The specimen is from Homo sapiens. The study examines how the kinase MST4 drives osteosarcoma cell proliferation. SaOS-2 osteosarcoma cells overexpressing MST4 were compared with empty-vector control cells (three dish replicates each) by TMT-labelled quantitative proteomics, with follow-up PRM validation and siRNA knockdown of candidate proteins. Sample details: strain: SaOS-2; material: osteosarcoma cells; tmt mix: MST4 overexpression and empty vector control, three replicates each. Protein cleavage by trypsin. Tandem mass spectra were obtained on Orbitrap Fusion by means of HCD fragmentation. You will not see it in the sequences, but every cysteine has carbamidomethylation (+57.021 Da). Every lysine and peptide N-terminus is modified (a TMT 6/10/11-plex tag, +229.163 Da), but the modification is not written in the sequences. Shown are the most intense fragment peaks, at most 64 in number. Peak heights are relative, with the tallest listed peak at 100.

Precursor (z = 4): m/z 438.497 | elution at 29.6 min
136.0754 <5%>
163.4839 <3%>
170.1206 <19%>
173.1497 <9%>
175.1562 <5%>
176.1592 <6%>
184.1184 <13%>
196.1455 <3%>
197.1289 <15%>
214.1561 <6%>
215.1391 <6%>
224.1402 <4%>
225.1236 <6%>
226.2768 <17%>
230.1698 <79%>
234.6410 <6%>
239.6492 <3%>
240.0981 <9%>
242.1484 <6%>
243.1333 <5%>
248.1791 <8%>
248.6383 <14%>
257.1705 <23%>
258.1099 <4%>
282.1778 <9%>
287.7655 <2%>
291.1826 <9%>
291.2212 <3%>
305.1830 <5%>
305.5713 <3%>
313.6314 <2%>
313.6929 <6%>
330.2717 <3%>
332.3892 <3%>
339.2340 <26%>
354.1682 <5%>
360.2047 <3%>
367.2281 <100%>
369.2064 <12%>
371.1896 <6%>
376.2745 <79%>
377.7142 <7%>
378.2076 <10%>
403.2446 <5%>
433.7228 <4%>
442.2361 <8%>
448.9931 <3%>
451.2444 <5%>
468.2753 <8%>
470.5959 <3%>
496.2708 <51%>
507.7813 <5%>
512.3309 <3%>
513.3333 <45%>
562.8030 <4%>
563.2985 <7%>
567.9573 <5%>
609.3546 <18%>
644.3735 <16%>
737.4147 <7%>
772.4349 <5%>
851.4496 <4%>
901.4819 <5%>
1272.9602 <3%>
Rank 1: HELQLEQMHK [0.99]
Modified residues: only the fixed ones | Formula: C71[13C]8H129N19[15N]2O21S | Protein's organism: Homo sapiens | Observed mass: 1749.959 Da | Order taken from the database: none
Annotation:
  184.1184 b1^2
  214.1561 LQ-28 internal
  215.1391 EL-28 internal
  225.1236 EL-18 internal
  230.1698 tag ion
  240.0981 EQ-18 internal
  242.1484 LQ internal
  243.1333 EL internal
  248.6383 b2^2
  257.1705 y2^2
  258.1099 EQ internal
  305.1830 b3^2
  339.2340 a1
  360.2047 b4-18^2
  367.2281 b1
  369.2064 b4^2
  371.1896 ELQ internal
  376.2745 y1
  378.2076 y4-17^2
  442.2361 y5-18^2
  451.2444 y5^2
  468.2753 a2
  496.2708 b2
  507.7813 y6^2
  513.3333 y2
  562.8030 y7-18^2
  563.2985 y7-17^2
  609.3546 b3
  644.3735 y3
  737.4147 b4
  772.4349 y4
  901.4819 y5